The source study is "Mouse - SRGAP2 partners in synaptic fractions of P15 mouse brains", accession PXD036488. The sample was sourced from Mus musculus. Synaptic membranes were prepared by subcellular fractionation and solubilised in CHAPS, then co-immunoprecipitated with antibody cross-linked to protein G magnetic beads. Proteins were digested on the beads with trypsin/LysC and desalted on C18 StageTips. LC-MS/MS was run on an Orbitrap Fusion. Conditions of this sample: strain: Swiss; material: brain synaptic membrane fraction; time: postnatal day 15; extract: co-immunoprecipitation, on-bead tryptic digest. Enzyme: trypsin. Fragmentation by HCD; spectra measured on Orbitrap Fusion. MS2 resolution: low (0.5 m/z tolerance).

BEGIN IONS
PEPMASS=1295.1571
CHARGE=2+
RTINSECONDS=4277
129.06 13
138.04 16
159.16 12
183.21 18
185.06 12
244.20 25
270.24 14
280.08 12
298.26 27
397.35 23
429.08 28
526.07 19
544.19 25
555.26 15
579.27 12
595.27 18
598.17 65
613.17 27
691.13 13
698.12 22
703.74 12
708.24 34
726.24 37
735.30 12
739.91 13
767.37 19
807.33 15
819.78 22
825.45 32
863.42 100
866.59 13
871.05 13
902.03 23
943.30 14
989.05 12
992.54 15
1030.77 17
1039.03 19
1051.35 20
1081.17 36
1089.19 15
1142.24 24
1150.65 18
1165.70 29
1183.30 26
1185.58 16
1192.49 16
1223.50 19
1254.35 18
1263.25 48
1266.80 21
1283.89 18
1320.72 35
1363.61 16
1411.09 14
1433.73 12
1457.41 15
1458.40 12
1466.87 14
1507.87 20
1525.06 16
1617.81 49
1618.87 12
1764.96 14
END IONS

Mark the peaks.
244.20 = y2, 598.17 = y5, 863.42 = y8, 992.54 = y9, 1150.65 = y11, 1320.72 = y13, 1433.73 = y14, 1617.81 = y16, 1764.96 = y17, 989.05 = y19(2+), 1081.17 = y21(2+), 429.08 = b4, 526.07 = b5, 613.17 = b6, 726.24 = b7, 825.45 = b8, 129.06 = y1-18, 595.27 = b6-18, 708.24 = b7-18, 807.33 = b8-18, 1051.35 = b10-18, 1618.87 = y16+i

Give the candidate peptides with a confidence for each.
[Gln->pyro-Glu]-QSTEPSIVM[Oxidation]PSIGLSAEPPAPKEPK (secure)